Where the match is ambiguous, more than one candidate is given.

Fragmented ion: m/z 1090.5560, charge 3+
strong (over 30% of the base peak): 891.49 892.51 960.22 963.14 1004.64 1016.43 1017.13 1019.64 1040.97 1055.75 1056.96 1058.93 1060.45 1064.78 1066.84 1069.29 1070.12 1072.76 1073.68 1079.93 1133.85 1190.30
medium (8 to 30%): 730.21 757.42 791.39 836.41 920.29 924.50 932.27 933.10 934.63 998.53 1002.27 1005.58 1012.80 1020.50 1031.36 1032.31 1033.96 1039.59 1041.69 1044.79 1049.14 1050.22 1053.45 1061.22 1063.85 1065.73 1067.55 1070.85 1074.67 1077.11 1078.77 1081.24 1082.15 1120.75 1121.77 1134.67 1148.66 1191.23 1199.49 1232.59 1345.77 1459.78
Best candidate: [+304.2071]-GVENDLSYQNIEEEIVELPDLDYLR
Confidence: probable, 90%
Modifications: a TMTpro tag on the N-terminus
Molecular formula: C138[13C]7H226N32[15N]2O51
Calculated monoisotopic mass: 3268.6312 Da
Precursor mass error: +4.6 ppm
Backbone bonds with an ion: 6 of 24
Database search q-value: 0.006
Organism: Homo sapiens
Order not fixed by the main ion series: G1-Y8, Q9-E14, P19-R25
Labelled peaks: y7 at 891.49; y8 at 1004.64; y10 at 1232.59; y11 at 1345.77; y17++ at 1044.79; b14++ at 963.14; b16++ at 1069.29; b18++ at 1190.30; b7 or b15++ at 1019.64; b17++ or y9 at 1133.85; y7 isotope at 892.51; y8 isotope at 1005.58

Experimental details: The sample was taken from Homo sapiens. Recorded for this sample: strain: HEK293A; material: cells; extract: streptavidin pulldown of biotinylated proteins; multiplexed conditions: Galphaq(Q209L)-TurboID, Galphaq(wild type)-TurboID, TurboID-CaaX control. Protease: trypsin. Acquisition: CID on Orbitrap Fusion. Expect fragment mass errors of up to 0.5 m/z.